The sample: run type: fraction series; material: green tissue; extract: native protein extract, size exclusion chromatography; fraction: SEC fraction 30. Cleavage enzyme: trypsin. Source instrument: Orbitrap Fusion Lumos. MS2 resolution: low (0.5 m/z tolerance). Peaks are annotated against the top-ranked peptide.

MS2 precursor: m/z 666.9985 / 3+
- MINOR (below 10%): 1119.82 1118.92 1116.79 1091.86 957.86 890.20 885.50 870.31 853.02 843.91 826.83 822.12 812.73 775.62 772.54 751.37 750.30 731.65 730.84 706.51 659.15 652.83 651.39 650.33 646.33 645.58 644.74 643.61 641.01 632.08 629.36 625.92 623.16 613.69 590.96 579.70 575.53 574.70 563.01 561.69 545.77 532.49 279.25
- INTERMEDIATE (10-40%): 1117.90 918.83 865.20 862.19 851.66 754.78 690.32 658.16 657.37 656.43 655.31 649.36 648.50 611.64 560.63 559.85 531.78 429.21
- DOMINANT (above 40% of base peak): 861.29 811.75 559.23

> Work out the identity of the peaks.
ion	m/z
y7	851.66
y11^2	690.32
y12^2 +E	754.78
y13^2 +N	811.75
y15^2 +DV	918.83
b2 +YD	279.25
b6	750.30
b10^2	623.16
b13^2 +YFS	822.12
y14^2 or b7-H2O	861.29

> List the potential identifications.
YDVNEEELRPYFSLPK
Reliability: 99%
Lower-ranked matches: none